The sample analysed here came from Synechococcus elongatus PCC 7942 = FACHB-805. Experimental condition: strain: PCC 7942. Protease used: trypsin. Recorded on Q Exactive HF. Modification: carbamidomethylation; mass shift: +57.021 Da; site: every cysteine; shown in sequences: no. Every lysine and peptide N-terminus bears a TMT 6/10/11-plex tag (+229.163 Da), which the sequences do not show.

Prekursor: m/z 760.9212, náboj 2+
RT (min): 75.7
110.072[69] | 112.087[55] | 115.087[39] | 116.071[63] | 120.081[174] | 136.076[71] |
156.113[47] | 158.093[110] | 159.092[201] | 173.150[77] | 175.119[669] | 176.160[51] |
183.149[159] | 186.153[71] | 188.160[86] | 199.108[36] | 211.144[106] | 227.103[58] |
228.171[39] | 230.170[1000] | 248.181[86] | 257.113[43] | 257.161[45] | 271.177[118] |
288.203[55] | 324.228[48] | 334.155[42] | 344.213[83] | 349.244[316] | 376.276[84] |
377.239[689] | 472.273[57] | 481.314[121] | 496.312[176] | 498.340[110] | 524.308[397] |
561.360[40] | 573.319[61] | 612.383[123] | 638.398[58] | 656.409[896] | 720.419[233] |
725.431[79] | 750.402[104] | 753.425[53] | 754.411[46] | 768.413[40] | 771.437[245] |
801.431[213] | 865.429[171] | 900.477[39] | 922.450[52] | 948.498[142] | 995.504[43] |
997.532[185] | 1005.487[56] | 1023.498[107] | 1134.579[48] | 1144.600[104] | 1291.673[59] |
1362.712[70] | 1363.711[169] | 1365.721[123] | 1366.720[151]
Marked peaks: {"112.087": "Imm-R-NH3", "120.081": "Imm-F", "158.093": "y1-NH3", "159.092": "Imm-W", "175.119": "y1", "230.170": "tag ion", "257.161": "y2-NH3", "344.213": "b1", "472.273": "b2", "573.319": "b3", "720.419": "y5", "801.431": "b5", "948.498": "b6", "1134.579": "b7"}
Proposed sequence: NQTIDFWLVR, fairly confident, 90%
Elemental formula: C68[13C]4H110N17[15N]O18 | Mass error: -4.7 ppm | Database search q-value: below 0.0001 | Source protein: DUF2488 family protein (Synpcc7942_0988, Q31PK1)